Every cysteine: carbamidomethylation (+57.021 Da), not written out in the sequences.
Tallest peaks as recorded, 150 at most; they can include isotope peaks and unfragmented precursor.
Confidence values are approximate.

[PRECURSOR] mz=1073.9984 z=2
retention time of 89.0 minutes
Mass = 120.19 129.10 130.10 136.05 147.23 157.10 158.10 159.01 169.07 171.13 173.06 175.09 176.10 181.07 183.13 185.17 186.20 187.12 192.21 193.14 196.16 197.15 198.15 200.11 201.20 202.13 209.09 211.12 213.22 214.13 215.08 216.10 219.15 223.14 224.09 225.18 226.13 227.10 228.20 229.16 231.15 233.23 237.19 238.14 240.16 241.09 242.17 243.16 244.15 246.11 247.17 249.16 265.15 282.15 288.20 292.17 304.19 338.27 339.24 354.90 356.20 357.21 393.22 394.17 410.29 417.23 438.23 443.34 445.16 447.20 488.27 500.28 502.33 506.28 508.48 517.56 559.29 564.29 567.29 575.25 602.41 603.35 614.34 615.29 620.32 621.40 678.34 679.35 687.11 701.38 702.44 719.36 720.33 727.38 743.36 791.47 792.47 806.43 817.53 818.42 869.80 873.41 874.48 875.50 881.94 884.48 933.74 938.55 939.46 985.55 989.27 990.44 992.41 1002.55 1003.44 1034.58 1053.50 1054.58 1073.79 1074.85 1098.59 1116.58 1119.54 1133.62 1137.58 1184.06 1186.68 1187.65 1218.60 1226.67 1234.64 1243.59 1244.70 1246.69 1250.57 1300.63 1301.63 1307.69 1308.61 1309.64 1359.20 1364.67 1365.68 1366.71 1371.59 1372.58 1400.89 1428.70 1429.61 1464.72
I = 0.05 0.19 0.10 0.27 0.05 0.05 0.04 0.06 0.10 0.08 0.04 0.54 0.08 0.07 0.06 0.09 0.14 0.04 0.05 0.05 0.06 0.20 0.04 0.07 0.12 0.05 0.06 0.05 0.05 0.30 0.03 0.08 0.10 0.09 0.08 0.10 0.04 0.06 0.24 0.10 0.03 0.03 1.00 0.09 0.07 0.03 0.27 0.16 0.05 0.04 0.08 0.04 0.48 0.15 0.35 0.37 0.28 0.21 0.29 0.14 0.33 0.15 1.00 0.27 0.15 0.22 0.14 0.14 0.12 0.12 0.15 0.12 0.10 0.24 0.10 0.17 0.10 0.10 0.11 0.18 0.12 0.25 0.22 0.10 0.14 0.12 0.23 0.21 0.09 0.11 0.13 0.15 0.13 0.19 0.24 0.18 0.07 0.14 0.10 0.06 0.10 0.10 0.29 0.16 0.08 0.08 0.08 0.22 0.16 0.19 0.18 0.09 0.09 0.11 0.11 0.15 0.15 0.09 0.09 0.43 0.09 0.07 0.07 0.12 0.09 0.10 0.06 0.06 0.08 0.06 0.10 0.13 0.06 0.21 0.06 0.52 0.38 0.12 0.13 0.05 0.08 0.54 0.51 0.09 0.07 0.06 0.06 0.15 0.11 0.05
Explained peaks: imm(F) = 120.19, imm(Y) = 136.05, y1-H2O = 157.10, y1 = 175.09, a2 = 237.19, b2-H2O = 247.17, b2 = 265.15, y2 = 304.19, b3 = 393.22, b3 iso1 = 394.17, y3 = 417.23, b4-H2O = 488.27, b4 = 506.28, y4 = 564.29, b5-H2O = 602.41, b5-NH3 = 603.35, b5 = 620.32, y5 = 678.34, b6-H2O = 701.38, b6-NH3 = 702.44, b6 = 719.36, y6 = 791.47, y6 iso1 = 792.47, y7 = 938.55, y7 iso1 = 939.46, y8 = 1053.50, y8 iso1 = 1054.58, y11 = 1371.59, y11 iso1 = 1372.58, y12 = 1428.70, y12 iso1 = 1429.61
Best hit: TYQLNVGGNM[Oxidation]DFLNM[Oxidation]LER
Match confidence: very high
Theoretical neutral mass: 2145.9823 Da
Bond coverage: 14 of 17
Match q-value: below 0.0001
Protein match: Inositol-3-phosphate synthase (ino1, A0R7G6)
Location: 217-234
Species: Mycolicibacterium smegmatis

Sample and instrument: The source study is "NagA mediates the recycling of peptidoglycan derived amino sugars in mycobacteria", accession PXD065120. The sample derives from Mycolicibacterium smegmatis. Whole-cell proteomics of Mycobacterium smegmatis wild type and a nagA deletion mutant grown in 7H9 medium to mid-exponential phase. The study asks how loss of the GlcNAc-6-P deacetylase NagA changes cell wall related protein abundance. Sample conditions: material: whole cells; medium: Middlebrook 7H9; time: mid-exponential phase (OD600 0.8); genotype: wild type. Proteins were subjected to digestion with trypsin. The instrument was Orbitrap Fusion. MS2 resolution: low (0.5 m/z tolerance).